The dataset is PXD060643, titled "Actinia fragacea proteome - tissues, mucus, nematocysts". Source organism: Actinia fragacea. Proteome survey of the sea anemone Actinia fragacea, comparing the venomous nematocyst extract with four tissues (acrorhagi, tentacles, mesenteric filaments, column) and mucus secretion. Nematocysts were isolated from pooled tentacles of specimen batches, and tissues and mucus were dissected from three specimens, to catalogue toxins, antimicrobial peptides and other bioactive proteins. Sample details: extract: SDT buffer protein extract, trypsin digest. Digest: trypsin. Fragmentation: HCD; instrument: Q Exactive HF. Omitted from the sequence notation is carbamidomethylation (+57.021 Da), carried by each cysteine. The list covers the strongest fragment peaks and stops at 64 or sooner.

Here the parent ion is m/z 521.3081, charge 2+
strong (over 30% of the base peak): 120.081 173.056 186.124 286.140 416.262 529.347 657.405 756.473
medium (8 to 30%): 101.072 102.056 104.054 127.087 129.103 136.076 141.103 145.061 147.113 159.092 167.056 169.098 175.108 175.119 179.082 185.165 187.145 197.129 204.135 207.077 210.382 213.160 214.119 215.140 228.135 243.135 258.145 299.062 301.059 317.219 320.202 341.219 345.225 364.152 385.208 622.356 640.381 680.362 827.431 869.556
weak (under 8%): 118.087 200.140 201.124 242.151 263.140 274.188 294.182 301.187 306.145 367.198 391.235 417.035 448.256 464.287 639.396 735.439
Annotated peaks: y1 +R (175.119), y2 +V (274.188), y3 +A (345.225), y4 +A (416.262), y5 +L (529.347), y6 +Q (657.405), y7 +V (756.473), y8 +L (869.556), b1 +[+43.0058]-E (173.056), b2 +L (286.140), b3 +V (385.208), y6-NH3 (640.381), b3-H2O (367.198), b6-NH3 (680.362), a1 (145.061), a2 (258.145), internal LV-CO (185.165), internal VQ-CO (200.140), internal LV (213.160), internal VQ (228.135), internal QL (242.151), internal LVQ (341.219), imm. Q (101.072), imm. E (102.056)
Best match: [+43.0058]-ELVQLAAVR
Confidence in the match: strong, 90%
Formula: C45H80N14O14
Monoisotopic mass: 1040.5978 Da
Mass error: +3.6 ppm
Protein match: Spectrin beta chain (LOC116290061, A0A6P8HCV3)
Location: 660-668
Observed mass: 1040.602 Da
Residues the ladder does not order: none